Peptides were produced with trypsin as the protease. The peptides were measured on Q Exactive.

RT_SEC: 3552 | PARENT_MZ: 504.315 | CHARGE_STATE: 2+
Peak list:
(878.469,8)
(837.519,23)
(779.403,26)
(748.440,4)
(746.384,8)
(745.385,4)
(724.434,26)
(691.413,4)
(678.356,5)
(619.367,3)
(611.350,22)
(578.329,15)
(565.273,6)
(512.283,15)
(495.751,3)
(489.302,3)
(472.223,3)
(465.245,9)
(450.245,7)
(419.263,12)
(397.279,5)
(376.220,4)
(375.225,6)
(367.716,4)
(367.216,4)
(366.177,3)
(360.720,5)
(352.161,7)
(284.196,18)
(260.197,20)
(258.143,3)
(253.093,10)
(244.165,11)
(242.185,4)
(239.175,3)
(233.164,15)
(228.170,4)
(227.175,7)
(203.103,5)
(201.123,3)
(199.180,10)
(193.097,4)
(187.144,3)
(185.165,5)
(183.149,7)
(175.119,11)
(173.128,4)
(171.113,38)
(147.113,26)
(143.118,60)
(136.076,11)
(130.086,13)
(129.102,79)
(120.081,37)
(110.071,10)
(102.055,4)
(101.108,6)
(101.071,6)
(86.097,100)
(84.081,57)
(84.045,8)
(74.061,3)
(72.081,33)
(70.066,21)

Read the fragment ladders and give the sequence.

The precursor is at m/z 504.315, its charge is 2+, and its neutral mass is 1006.615 Da.

y ions in order from the C-terminus, measured from water plus a proton (19.018):
y1 147.113: +128.095 = K
y2 260.197: +113.084 = L/I
y3 375.225: +115.028 = D
y4 512.283: +137.058 = H
y5 611.350: +99.067 = V
y6 724.434: +113.084 = L/I
y7 837.519: +113.085 = L/I
From the final y ion to the whole peptide (MH+): 170.10 = a gap (could be A + V, or G + L/I, in either order)

b fragments, read from the N-terminus, starting with one proton (1.007):
b2 171.113: +170.106 = a gap (could be A + V, or G + L/I, in either order)
b3 284.196: +113.083 = L/I
b4 397.279: +113.083 = L/I
b? 748.440: +351.161 = a gap of unknown composition
From the end of the b ladder to the whole peptide (MH+, less water): 241.17 = a gap (could be K + L/I, in either order)

Reading, N- to C-terminus: [170.106]LLVHDLK (unresolved stretches are given as masses). Each L may be isoleucine.

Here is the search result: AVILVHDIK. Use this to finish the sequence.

AV weighs 170.106, for the gap of 170.106.
Its calculated mass is 1006.618 Da, and the precursor gives 1006.615.

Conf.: high, 99%
Explained peaks: 72.081 -> immonium V, 84.081 -> immonium K-NH3, 86.097 -> immonium L/I, 101.108 -> immonium K, 110.071 -> immonium H, 129.102 -> y1-H2O, 130.086 -> y1-NH3, 143.118 -> a2, 147.113 -> y1, 171.113 -> b2, 199.180 -> internal IL-CO, 227.175 -> internal IL, 242.185 -> y2-H2O, 253.093 -> internal HD, 260.197 -> y2, 284.196 -> b3, 352.161 -> internal VHD, 366.177 -> internal HDI, 375.225 -> y3, 397.279 -> b4, 419.263 -> y7++, 465.245 -> internal LVHD, 512.283 -> y4, 611.350 -> y5, 724.434 -> y6, 748.440 -> b7, 837.519 -> y7